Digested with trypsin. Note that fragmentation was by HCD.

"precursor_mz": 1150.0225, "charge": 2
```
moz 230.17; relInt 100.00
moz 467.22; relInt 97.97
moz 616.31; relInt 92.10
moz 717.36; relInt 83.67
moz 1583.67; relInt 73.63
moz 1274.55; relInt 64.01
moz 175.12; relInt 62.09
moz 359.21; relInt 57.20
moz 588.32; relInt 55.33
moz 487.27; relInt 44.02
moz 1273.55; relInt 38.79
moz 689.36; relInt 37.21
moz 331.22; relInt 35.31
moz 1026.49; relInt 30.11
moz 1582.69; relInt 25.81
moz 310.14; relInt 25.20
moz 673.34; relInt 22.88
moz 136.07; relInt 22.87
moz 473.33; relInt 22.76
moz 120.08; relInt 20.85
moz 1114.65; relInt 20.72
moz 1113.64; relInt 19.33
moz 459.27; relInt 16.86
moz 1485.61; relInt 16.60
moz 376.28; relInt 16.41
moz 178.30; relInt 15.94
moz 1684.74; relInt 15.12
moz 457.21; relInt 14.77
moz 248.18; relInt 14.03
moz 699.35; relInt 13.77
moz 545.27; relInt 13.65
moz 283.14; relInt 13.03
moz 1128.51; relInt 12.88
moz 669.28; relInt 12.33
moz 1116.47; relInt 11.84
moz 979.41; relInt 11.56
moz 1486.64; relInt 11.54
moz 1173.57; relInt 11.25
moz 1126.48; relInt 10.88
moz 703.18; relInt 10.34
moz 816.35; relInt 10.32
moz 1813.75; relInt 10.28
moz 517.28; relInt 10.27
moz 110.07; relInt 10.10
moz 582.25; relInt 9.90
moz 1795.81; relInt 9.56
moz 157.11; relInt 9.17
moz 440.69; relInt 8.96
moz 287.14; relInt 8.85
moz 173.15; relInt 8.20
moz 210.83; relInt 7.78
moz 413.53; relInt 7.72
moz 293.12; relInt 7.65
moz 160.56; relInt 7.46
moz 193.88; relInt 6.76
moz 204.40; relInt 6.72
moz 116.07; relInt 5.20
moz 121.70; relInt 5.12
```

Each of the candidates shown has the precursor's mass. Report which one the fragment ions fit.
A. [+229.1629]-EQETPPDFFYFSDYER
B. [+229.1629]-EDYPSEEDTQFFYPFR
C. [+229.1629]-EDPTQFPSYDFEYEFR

Answer: A, [+229.1629]-EQETPPDFFYFSDYER. b and y ion matches: 16 for A, 2 for B and 2 for C.

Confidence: secure
Peaks accounted for:
* 120.08 = immonium F
* 136.07 = immonium Y
* 157.11 = y_1-H2O
* 175.12 = y_1
* 230.17 = intact tag
* 287.14 = y_2-NH3
* 293.12 = YE internal
* 310.14 = PPD internal
* 331.22 = a_1
* 359.21 = b_1
* 457.21 = PPDF internal
* 459.27 = a_2
* 467.22 = y_3
* 487.27 = b_2
* 582.25 = y_4
* 588.32 = a_3
* 616.31 = b_3
* 669.28 = y_5
* 689.36 = a_4
* 699.35 = b_4-H2O
* 717.36 = b_4
* 816.35 = y_6
* 979.41 = y_7
* 1026.49 = b_7
* 1126.48 = y_8
* 1173.57 = b_8
* 1273.55 = y_9
* 1485.61 = y_11
* 1582.69 = y_12